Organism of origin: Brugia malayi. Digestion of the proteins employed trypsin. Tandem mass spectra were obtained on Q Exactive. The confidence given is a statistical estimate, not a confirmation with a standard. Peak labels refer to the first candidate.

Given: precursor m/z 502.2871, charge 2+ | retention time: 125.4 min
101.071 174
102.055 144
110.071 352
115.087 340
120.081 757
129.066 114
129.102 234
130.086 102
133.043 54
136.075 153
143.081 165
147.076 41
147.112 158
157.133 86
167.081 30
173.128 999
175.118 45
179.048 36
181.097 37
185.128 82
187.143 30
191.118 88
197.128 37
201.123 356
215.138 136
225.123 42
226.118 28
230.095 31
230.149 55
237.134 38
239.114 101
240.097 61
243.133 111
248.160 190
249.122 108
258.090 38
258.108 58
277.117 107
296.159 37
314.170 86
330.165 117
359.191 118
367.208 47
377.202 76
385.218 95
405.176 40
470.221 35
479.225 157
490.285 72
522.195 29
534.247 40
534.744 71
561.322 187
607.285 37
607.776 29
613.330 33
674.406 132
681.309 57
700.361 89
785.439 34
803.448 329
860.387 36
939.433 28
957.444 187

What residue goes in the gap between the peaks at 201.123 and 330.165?
The residue mass of glutamate (E) is 129.043, which matches the gap of 129.042.

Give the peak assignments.
imm. E = 102.055, y1-18 = 129.102, y1-17 = 130.086, y1 = 147.112, a2 = 173.128, b2 = 201.123, y2-18 = 230.149, y4-17^2 = 237.134, y2 = 248.160, int EIA-18 = 296.159, int EIA = 314.170, b3 = 330.165, y3-18 = 359.191, y3 = 377.202, y4 = 490.285, y5 = 561.322, y6 = 674.406, y7-18 = 785.439, y7 = 803.448

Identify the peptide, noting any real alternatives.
{"SLEIAIETK": "confident, 99%"}
Apparently also in the isolation window: AAFEQPC(+57.02)SEVHTK, charge 3, m/z 501.90; its peaks: b2 = 143.081, y3 = 385.218, y5 = 613.330, y6 = 700.361, y7 = 860.387, y8 = 957.444